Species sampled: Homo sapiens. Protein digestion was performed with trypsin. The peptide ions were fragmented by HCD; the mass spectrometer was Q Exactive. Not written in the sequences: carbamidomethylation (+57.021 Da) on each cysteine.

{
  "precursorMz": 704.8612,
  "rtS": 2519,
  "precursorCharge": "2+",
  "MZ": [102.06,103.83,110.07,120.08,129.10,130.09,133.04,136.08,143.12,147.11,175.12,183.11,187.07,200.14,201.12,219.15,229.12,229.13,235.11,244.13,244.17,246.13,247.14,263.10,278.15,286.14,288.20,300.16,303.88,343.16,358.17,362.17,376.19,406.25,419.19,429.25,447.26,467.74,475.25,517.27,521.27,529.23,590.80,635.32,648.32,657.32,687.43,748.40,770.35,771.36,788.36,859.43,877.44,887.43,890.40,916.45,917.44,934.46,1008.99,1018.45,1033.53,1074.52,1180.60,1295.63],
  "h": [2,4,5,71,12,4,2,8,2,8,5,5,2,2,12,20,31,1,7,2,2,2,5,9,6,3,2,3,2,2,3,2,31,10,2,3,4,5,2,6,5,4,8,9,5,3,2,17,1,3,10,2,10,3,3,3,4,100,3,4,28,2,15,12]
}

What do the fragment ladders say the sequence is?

Charge 2+ and m/z 704.8612 put the neutral mass of the precursor at 1407.708 Da.

We read the y series from the C-terminus, starting from water plus a proton (19.018):
y1 147.11: +128.09 = K
y2 278.15: +131.04 = M
y3 406.25: +128.10 = K
y4 521.27: +115.02 = D
y5 635.32: +114.05 = N
y6 748.40: +113.08 = L/I
y7 877.44: +129.04 = E
y8 934.46: +57.02 = G
y9 1033.53: +99.07 = V
y10 1180.60: +147.07 = F
y11 1295.63: +115.03 = D
Last y ion to whole peptide (MH+): 113.09 = L/I

b series | from N-terminus | start H+ (1.007):
b2 229.12: +228.11 = tentatively D + L/I, or E + V, or M + P, order unknown
b3 376.19: +147.07 = F
b4 475.25: +99.06 = V

Result: IDFVGELNDKMK, 1407.707 Da (calculated). These steps cannot tell L from I.

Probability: 99%
Fragment ions: y1+ (147.11), y2+ (278.15), y3+ (406.25), y4+ (521.27), y5+ (635.32), y6+ (748.40), y7+ (877.44), y8+ (934.46), y8++ (467.74), y9+ (1033.53), y9++ (517.27), y10+ (1180.60), y10++ (590.80), y11+ (1295.63), y11++ (648.32), b2+ (229.12), b3+ (376.19), b4+ (475.25), y1-H2O+ (129.10), y1-NH3+ (130.09), y7-H2O+ (859.43), y8-H2O+ (916.45), y8-NH3+ (917.44), b3-H2O+ (358.17), a2+ (201.12), a4+ (447.26), internal GE (187.07), internal FV-CO (219.15), internal DF-CO (235.11), internal DK (244.13), internal FV (247.14), internal DF (263.10), internal VGE (286.14), internal GEL (300.16), internal LND (343.16), internal DFV (362.17), internal DFVG (419.19), immonium E (102.06), immonium F (120.08)